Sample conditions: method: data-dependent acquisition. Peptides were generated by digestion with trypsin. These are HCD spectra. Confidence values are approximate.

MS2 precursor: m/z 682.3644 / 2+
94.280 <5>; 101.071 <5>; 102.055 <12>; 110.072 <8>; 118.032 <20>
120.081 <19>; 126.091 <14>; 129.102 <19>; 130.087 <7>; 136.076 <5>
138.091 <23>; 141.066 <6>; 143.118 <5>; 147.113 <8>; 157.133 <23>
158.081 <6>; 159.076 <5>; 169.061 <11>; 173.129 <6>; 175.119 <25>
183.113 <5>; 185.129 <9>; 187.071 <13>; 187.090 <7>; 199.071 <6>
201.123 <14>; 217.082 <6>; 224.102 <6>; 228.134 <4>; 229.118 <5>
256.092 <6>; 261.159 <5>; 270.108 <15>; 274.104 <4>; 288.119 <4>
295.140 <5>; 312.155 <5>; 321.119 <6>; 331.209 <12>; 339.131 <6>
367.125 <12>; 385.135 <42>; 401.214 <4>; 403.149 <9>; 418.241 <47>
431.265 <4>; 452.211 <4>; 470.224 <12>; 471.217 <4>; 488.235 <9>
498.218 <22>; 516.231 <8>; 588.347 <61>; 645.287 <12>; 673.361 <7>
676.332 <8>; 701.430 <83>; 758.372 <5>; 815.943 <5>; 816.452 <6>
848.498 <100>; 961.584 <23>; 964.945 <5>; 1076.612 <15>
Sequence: EGTDLFLK[Acetyl]SGVR
Confidence: probable
Mods: acetylation on K8 | Elemental formula: C60H98N16O20 | Calculated monoisotopic mass: 1362.7143 Da | Error: -0.1 ppm | Intensity explained: 72% | Order not fixed by the main ion series: E1-G2, G10-V11
Fragment assignments:
- 848.498: y(7)
- 701.430: y(6)
- 588.347: y(5)
- 418.241: y(4)
- 385.135: b(4)-H2O
- 175.119: y(1)
- 961.584: y(8)
- 498.218: b(5)-H2O
- 120.081: F immonium
- 1076.612: y(9)
- 270.108: b(3)-H2O
- 126.091: K(ac)-NH3 immonium
- 201.123: int. DL-CO
- 187.071: b(2)
- 645.287: b(6)-H2O
- 331.209: y(3)
- 102.055: a(1)
- 169.061: b(2)-H2O
- 403.149: b(4)
- 488.235: a(5)
- 516.231: b(5)
- 673.361: p-H2O++
- 217.082: int. TD
- 199.071: int. TD-H2O
- 256.092: int. GTD-H2O
- 261.159: int. LF
- 159.076: a(2)
- 229.118: int. DL
- 143.118: K(ac) immonium
- 758.372: b(7)-H2O
- 288.119: b(3)
- 431.265: int. FLK[Acetyl]
- 401.214: y(4)-NH3
- 274.104: int. GTD